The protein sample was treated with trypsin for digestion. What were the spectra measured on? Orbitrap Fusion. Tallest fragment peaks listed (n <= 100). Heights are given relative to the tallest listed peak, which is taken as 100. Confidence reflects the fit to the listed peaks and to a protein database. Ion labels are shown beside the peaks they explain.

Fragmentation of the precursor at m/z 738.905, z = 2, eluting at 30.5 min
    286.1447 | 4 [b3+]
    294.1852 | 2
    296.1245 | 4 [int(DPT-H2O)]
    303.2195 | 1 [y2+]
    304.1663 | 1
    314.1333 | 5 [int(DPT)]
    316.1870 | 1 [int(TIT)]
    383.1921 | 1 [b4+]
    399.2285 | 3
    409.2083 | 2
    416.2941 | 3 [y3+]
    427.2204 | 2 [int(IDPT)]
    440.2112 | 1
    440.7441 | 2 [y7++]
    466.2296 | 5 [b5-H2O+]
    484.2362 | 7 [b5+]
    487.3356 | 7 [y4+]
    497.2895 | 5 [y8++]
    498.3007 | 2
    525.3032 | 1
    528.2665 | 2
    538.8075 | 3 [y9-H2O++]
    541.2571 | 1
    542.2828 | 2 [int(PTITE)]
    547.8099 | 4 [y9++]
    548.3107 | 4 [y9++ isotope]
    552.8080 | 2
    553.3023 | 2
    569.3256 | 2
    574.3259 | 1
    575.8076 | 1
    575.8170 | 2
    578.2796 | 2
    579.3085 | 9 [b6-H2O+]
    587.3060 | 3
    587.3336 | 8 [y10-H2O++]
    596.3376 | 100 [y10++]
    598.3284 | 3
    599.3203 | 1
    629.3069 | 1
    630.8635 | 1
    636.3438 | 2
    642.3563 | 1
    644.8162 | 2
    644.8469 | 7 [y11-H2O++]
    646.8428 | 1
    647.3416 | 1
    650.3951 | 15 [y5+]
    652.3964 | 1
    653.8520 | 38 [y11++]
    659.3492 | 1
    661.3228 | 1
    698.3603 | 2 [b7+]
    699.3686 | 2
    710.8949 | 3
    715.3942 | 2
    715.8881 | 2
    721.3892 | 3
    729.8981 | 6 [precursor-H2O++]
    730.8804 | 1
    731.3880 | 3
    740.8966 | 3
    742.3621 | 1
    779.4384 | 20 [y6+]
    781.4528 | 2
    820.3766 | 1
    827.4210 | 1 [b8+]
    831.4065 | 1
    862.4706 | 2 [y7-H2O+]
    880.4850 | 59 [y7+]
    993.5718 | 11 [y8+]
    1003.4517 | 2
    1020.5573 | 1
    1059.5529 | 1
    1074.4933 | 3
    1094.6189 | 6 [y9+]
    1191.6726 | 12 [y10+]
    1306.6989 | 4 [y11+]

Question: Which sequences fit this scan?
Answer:
1) GIDPTITEYALKR: 99%

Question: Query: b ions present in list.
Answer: b3, b4, b5, b7 and b8.

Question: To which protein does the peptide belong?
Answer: Phenylalanine--tRNA ligase beta subunit (pheT, A0AAC9D3I0, Flavobacterium anhuiense), residues 376 to 388 (shared; other genes: 1).